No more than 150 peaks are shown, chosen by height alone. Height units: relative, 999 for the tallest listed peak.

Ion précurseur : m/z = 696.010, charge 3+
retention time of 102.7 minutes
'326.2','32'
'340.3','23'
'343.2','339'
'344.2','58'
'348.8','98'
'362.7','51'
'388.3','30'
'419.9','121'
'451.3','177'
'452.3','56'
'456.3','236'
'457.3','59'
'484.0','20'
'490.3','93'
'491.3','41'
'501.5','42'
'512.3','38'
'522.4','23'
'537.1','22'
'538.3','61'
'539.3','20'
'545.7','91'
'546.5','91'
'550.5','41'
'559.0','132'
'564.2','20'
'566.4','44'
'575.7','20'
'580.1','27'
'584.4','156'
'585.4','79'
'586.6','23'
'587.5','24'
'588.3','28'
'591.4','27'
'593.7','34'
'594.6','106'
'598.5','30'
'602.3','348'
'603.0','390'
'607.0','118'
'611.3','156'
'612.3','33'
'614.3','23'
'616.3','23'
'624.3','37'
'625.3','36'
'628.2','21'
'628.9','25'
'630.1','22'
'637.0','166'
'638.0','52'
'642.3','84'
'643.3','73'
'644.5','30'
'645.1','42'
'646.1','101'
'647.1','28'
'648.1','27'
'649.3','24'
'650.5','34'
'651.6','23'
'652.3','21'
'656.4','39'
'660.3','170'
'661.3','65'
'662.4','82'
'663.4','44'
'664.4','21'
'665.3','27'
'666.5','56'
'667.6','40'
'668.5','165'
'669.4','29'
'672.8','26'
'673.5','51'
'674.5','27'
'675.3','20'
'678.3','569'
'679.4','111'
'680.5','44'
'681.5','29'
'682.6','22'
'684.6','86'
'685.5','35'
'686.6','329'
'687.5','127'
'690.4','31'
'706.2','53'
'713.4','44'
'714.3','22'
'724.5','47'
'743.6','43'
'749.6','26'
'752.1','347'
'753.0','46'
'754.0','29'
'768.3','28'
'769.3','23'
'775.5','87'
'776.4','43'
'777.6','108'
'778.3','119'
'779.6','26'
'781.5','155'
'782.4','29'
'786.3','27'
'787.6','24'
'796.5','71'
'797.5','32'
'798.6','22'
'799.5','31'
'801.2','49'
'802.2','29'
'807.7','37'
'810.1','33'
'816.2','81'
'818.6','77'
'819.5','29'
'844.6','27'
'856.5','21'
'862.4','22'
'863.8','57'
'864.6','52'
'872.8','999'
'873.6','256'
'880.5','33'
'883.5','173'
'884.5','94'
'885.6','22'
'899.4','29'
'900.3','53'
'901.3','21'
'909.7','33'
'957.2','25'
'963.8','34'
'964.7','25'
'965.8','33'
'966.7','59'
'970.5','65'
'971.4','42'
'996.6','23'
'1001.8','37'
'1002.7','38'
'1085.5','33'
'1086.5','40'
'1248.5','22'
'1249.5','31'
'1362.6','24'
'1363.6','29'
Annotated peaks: 419.9 = b5^2, 451.3 = y3, 452.3 = y3 isotope, 490.3 = b2, 491.3 = b2 isotope, 559.0 = b7^2, 566.4 = y4, 594.6 = b8^2, 678.3 = b9-18^2, 713.4 = y5, 714.3 = y5 isotope, 724.5 = b4, 752.1 = b10-18^2, 899.4 = y6, 970.5 = y7, 971.4 = y7 isotope, 1085.5 = y8, 1248.5 = y9, 1362.6 = y10
Leading candidate: (+304.21)-ANPHNYDAWFDYLR
How sure: very high, 99%
Modifications: a TMTpro tag on the N-terminus; Elemental formula: C91[13C]7H133N23[15N]2O26; Share of listed intensity explained: 18%; Backbone bonds with an ion: 9 of 13; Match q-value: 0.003; Residues the ladder does not order: A1-N2, P3-H4, Y12-R14

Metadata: Taxonomy: Rattus norvegicus. Proteome and phosphoproteome of rat supraoptic nucleus (neuronal cell bodies) and neurointermediate lobe (axonal terminals) were compared between control rats and rats water-deprived for 48 hours. Samples were TMTpro 16-plex labelled, pooled and fractionated by high pH reversed-phase chromatography before LC-MS/MS. Sample details: strain: Sprague Dawley; material: supraoptic nucleus (neuronal cell bodies); group: treatments mixed within TMT plex: control and 48 h water deprivation; fraction: 12. Cleavage enzyme: trypsin. Instrument: Orbitrap Fusion Lumos, CID. Fragment masses are of low resolution, good to about 0.5 m/z.